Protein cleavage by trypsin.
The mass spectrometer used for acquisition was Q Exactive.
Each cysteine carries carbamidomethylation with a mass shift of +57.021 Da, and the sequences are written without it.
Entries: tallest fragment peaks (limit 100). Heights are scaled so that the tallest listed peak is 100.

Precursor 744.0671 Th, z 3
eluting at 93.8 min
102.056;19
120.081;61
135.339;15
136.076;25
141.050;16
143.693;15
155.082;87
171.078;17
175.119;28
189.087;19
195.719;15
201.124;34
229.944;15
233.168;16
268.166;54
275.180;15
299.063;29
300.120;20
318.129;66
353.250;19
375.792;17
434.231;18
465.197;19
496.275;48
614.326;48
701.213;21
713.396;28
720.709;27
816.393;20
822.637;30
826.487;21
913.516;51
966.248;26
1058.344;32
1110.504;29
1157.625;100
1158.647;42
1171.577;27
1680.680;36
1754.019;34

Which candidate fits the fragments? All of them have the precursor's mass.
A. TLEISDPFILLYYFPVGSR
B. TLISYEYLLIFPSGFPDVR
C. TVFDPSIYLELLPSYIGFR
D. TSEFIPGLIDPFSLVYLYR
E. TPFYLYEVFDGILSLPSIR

Option: D; peptide: TSEFIPGLIDPFSLVYLYR.

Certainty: very high, 99%
Peaks accounted for: 102.056 = imm E, 120.081 = imm F, 136.076 = imm Y, 155.082 = int. PG, 171.078 = b2-H2O, 175.119 = y1, 189.087 = b2, 201.124 = int. SL, 268.166 = int. IPG, 300.120 = b3-H2O, 318.129 = b3, 465.197 = b4, 496.275 = int. PGLID, 614.326 = y4, 713.396 = y5, 826.487 = y6, 913.516 = y7, 1157.625 = y9